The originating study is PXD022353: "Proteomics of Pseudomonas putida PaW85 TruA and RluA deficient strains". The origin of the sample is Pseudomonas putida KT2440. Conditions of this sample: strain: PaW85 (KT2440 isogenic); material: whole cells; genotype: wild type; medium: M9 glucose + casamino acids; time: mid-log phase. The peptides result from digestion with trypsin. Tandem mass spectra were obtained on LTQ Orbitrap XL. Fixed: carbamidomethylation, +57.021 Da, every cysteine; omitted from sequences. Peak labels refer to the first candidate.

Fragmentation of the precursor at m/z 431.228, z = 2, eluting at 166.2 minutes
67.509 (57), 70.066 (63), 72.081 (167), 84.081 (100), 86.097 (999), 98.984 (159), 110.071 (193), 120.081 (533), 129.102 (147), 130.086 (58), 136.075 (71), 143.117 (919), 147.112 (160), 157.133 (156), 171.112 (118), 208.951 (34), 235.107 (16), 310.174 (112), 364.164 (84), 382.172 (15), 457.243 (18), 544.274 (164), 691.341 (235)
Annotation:
immonium K-NH3 84.081
immonium L/I 86.097
immonium F 120.081
y1-H2O+ 129.102
y1-NH3+ 130.086
immonium Y 136.075
a2+ 143.117
y1+ 147.112
b2+ 171.112
int FS 235.107
y2+ 310.174
int FSF-H2O 364.164
int FSF 382.172
y3+ 457.243
y4+ 544.274
y5+ 691.341
Rank 1: GLFSFYK 99%
Mods: none; Calculated monoisotopic mass: 860.4432 Da; Cleavages seen: 5 of 6; Protein match: Adenosine 5'-phosphosulfate reductase (cysH, Q88KG2); Measured neutral mass: 860.441 Da